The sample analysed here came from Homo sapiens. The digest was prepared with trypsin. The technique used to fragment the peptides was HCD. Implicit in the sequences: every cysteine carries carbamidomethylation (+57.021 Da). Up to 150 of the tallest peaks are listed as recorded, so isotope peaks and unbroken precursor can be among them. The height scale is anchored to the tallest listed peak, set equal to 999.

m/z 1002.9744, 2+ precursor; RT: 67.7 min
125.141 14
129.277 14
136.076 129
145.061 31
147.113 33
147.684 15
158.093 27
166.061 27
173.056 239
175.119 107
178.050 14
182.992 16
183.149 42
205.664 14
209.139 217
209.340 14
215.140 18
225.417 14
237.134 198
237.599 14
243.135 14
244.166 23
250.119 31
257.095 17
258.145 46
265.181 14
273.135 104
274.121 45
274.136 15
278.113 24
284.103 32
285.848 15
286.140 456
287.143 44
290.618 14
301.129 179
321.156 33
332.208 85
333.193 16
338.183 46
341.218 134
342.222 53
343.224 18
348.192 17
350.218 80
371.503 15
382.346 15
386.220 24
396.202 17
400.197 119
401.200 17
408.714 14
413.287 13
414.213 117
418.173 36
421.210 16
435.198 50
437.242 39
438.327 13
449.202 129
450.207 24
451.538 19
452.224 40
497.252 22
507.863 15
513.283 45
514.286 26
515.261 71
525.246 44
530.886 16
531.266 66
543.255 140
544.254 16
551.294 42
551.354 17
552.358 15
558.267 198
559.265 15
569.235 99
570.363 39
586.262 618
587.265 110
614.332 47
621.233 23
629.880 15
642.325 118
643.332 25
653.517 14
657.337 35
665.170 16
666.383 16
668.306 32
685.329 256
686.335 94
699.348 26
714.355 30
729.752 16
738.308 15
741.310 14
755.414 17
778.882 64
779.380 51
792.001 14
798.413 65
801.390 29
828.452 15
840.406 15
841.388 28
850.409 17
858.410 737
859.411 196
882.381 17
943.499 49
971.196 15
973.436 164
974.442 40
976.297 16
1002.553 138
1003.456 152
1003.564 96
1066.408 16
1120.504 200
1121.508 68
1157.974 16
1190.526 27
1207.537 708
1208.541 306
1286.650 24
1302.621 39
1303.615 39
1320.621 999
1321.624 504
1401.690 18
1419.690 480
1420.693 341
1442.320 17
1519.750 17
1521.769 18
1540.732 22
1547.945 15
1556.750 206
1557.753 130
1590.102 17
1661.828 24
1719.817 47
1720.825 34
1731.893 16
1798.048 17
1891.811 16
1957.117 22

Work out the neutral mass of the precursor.
Subtract 1.00728 from the m/z and multiply the result by 2: 2003.934 Da.

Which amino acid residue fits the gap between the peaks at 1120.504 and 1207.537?
Taking the difference yields 87.033, in agreement with serine (S), residue mass 87.032.

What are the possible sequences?
[Carbamyl]-ELYHVISFDGSYVNYR
P(correct): 99%

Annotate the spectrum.
Imm-Y	136.076
a1	145.061
y1-NH3	158.093
b1	173.056
y1	175.119
HV-CO internal	209.139
HV internal	237.134
NY-CO internal	250.119
a2	258.145
YH-CO internal	273.135
YH-CO internal iso1	274.136
NY internal	278.113
b2	286.140
b2 iso1	287.143
YH internal	301.129
y2-NH3	321.156
y2	338.183
ISF internal	348.192
HVI internal	350.218
YHV internal	400.197
YHV internal iso1	401.200
LYH internal	414.213
a3	421.210
y3-NH3	435.198
b3	449.202
b3 iso1	450.207
y3	452.224
LYHV internal	513.283
LYHV internal iso1	514.286
y4	551.294
a4	558.267
a4 iso1	559.265
b4	586.262
b4 iso1	587.265
a5	657.337
b5	685.329
b5 iso1	686.335
y5	714.355
y13++	778.882
y13++ iso1	779.380
b6	798.413
y6	801.390
y7-H2O	840.406
y7-NH3	841.388
y7	858.410
y7 iso1	859.411
y8	973.436
y8 iso1	974.442
y9	1120.504
y9 iso1	1121.508
y10	1207.537
y10 iso1	1208.541
y11-H2O	1302.621
y11-H2O iso1	1303.615
y11	1320.621
y11 iso1	1321.624
y12-H2O	1401.690
y12	1419.690
y12 iso1	1420.693
y13	1556.750
y13 iso1	1557.753
y14	1719.817
y14 iso1	1720.825